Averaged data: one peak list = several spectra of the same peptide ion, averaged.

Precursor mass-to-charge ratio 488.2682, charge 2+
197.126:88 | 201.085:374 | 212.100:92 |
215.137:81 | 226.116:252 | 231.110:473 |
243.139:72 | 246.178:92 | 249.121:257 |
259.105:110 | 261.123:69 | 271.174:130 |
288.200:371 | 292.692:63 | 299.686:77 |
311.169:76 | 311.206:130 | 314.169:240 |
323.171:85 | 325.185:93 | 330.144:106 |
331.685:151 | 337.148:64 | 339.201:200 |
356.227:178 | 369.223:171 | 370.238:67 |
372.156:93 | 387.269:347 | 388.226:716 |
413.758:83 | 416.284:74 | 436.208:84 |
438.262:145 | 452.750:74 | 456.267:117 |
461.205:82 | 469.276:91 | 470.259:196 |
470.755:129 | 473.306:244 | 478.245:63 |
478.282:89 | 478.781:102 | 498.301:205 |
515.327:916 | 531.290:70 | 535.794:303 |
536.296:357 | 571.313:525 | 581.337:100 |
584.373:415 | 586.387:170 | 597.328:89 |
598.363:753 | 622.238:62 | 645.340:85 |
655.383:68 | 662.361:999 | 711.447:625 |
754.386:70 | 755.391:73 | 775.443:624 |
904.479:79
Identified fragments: 288.200 = y_2 +LR; 387.269 = y_3 +V; 515.327 = y_4 +Q; 662.361 = y_5 +M(ox); 331.685 = y_5++; 775.443 = y_6 +I; 388.226 = y_6++; 904.479 = y_7 +E; 452.750 = y_7++; 201.085 = b_2 +AE; 314.169 = b_3 +I; 461.205 = b_4 +M(ox); 271.174 = y_2-NH3; 370.238 = y_3-NH3; 498.301 = y_4-NH3; 598.363 = y_5-CH4SO; 645.340 = y_5-NH3; 299.686 = y_5-CH4SO++; 323.171 = y_5-NH3++; 711.447 = y_6-CH4SO; 356.227 = y_6-CH4SO++; 456.267 = precursor-CH4SO++; 261.123 = internal IM(ox)
ID: AEIM(ox)QVLR
Estimated confidence: 99%
Modifications: oxidation on M4
Calculated mass: 974.5219 Da
Share of listed intensity explained: 55%
Protein: Polyamine oxidase 1 (MPAO1, O64411)
Organism: Zea mays

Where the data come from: Sample species: Zea mays. Fragmentation was carried out by CID.